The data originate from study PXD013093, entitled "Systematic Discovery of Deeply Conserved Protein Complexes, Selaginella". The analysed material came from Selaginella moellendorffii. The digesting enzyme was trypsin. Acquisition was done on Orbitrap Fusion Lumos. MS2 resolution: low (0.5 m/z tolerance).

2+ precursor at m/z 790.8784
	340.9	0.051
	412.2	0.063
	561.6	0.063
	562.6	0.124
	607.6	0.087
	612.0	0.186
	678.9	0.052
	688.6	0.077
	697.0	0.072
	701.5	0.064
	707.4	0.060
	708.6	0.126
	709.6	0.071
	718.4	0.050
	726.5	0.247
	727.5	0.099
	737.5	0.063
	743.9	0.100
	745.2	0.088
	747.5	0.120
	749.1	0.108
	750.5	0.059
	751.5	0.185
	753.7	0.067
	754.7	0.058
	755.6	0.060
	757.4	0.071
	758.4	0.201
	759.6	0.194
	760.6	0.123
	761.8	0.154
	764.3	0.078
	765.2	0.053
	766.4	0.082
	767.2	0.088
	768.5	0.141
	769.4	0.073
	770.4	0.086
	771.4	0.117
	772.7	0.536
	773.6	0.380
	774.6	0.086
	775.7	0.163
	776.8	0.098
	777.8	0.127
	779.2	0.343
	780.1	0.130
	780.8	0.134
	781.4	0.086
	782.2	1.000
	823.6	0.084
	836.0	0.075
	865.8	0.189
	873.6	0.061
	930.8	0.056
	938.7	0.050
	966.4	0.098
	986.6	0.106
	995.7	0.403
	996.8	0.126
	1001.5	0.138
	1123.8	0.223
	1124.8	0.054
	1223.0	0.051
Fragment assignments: 708.6 = y6+, 823.6 = y7+ +D, 938.7 = y8+ +D, 995.7 = y9+ +G, 1123.8 = y10+ +K, 562.6 = y10++, 612.0 = y11++ +V, 726.5 = y13++ +ND, 758.4 = b7+, 873.6 = b8+ +D, 986.6 = b9+ +L, 782.2 = precursor-H2O++, 709.6 = y6+ iso1, 996.8 = y9+ iso1, 1124.8 = y10+ iso1
ID: ENDVKGDDLYTSPK 99%
Molecular formula: C67H105N17O27 | Mass error: +3.6 ppm | Backbone bonds with an ion: 8 of 13 | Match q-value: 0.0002 | Taxon: Selaginella moellendorffii | Measured neutral mass: 1579.742 Da | Order not fixed by the main ion series: N2-D3, Y10-K14